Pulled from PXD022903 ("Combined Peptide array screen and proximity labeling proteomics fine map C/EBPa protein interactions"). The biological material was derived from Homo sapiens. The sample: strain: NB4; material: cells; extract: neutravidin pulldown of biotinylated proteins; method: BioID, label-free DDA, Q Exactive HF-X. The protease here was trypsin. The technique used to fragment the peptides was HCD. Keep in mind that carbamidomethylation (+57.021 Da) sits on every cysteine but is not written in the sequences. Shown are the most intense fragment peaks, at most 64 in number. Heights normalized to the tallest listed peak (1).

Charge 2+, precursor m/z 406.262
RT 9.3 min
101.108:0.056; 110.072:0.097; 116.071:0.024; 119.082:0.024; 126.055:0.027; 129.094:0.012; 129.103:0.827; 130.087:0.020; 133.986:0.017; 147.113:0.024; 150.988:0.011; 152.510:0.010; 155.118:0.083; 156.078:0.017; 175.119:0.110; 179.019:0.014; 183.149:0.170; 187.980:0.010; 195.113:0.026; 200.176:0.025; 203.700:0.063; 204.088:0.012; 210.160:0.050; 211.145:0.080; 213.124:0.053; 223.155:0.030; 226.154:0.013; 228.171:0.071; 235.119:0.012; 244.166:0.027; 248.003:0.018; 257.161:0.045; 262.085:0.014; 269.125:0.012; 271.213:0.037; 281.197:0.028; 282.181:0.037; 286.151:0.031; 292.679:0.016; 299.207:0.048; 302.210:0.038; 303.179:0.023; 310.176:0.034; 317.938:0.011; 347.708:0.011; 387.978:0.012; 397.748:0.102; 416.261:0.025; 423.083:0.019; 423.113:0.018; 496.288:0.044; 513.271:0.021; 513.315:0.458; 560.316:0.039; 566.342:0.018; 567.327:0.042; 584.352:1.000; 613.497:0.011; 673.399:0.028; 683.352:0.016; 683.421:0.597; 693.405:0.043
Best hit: KVAPIQR (99%)
Modified residues: none; Formula: C36H66N12O9; Calculated mass: 810.5076 Da; Cleavages seen: 6 of 6; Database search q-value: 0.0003; Organism: Homo sapiens; Precursor neutral mass: 810.509 Da; Order not shown by the fragments: none
Fragment ions:
mz,ion
101.108,a1
175.119,y1
200.176,a2
210.160,b2-H2O
211.145,b2-NH3
228.171,b2
257.161,y4++
271.213,a3
281.197,b3-H2O
282.181,b3-NH3
286.151,y2-NH3
292.679,y5++
299.207,b3
303.179,y2
397.748,precursor-NH3++
416.261,y3
496.288,y4-NH3
513.315,y4
567.327,y5-NH3
584.352,y5
683.421,y6